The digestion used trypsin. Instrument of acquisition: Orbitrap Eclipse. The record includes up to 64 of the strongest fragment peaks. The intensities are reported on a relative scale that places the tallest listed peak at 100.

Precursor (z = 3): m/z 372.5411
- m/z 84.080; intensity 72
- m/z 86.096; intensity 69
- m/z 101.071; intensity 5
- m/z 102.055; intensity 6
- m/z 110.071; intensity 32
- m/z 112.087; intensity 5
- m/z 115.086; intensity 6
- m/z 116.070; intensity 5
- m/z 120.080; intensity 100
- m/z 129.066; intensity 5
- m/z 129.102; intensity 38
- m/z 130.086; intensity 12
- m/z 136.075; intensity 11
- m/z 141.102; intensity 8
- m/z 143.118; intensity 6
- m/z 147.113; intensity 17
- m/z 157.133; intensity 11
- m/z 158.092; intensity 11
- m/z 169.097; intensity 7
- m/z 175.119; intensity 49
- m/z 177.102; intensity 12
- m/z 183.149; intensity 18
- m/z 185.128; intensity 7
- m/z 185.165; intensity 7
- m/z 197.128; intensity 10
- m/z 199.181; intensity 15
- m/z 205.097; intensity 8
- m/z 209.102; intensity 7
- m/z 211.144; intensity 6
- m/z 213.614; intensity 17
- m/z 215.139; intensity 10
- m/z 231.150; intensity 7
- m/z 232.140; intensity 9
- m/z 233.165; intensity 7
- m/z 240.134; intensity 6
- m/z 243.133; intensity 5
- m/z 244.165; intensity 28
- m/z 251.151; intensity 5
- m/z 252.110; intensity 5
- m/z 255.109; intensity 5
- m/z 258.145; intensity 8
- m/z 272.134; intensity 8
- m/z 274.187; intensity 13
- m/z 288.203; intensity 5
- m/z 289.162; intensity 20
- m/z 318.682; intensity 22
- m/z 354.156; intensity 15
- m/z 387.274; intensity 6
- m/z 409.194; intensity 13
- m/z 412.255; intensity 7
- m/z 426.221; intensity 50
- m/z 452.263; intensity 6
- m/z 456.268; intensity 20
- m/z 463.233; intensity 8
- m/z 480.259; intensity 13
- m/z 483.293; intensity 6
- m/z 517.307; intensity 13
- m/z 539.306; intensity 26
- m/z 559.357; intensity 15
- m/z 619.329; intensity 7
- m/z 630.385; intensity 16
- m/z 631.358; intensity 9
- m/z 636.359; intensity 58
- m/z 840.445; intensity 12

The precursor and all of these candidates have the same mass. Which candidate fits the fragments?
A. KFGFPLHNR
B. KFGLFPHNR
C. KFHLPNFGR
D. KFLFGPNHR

KFGFPLHNR, candidate A.

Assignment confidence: 99%
Peaks accounted for:
imm. F 120.080
imm. K-NH3 84.080
imm. L/I 86.096
y5 636.359
y3 426.221
y1 175.119
imm. H 110.071
y4 539.306
y5^2 318.682
y2 289.162
int. PL-CO 183.149
y3^2 213.614
b4 480.259
y3-NH3 409.194
int. FG-CO 177.102
y7 840.445
y1-NH3 158.092
int. FG 205.097
y2-NH3 272.134
b4-NH3 463.233
y5-NH3 619.329
a4 452.263
int. PL 211.144
int. LH 251.151
imm. R-NH3 112.087
int. HN 252.110